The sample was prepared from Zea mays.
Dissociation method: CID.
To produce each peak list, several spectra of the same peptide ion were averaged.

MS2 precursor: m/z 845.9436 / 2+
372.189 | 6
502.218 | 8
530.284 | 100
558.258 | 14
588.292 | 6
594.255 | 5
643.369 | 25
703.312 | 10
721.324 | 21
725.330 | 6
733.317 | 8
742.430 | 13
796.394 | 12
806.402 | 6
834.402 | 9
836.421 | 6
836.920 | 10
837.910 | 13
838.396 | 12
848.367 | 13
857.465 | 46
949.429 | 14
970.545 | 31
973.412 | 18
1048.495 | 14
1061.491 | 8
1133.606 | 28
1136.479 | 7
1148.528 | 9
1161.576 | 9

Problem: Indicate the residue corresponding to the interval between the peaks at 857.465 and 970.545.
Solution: A residue mass of 113.084, that of leucine or isoleucine (L/I), matches the observed gap of 113.080.

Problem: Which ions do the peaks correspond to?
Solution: 530.28: y5, 643.37: y6, 742.43: y7, 857.47: y8, 970.55: y9, 1133.61: y10, 796.39: y15++, 558.26: b6, 721.32: b7, 834.40: b8, 949.43: b9, 1048.50: b10, 1161.58: b11, 703.31: b7-H2O, 806.40: a8, 836.92: p-H2O++

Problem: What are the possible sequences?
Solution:
1. VTGGGWYLDVIPNATK: 99%

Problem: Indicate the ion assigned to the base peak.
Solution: m/z 530.284 is due to y5, that is, the last 5 residues (PNATK), charge 1+.